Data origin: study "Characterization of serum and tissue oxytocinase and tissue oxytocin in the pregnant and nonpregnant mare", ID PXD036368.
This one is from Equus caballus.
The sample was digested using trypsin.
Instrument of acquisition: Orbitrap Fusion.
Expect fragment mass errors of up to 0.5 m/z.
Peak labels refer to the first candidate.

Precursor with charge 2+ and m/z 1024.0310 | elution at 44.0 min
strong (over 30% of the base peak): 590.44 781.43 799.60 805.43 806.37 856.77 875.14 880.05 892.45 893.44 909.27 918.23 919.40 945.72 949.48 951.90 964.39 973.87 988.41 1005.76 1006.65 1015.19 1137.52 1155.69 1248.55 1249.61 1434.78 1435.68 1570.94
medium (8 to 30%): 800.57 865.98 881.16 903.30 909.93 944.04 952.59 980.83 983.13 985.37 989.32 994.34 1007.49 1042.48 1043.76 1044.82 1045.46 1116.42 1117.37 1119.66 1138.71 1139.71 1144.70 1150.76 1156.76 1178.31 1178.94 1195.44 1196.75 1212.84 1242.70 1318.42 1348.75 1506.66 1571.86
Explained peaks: 590.44 is y5, 805.43 is y7, 892.45 is y8, 1005.76 is y9, 1248.55 is y11, 1434.78 is y13, 918.23 is y17++, 799.60 is b8, 1042.48 is b10, 1155.69 is b11, 1242.70 is b12, 1570.94 is b15, 781.43 is b8-H2O, 1015.19 is p-H2O++, 800.57 is b8 iso1, 806.37 is y7 iso1, 893.44 is y8 iso1, 1156.76 is b11 iso1, 1249.61 is y11 iso1, 1435.68 is y13 iso1, 1571.86 is b15 iso1
Candidate sequences:
- VLSLEASVNELSSQLNESK | 90%
PTMs: none
Explained intensity: 42%
Backbone bonds with an ion: 8 of 18
Precursor neutral mass: 2046.047 Da
Order not shown by the fragments: V1-L2, S3-A6, S7-V8, N9-E10, S13-Q14, N16-K19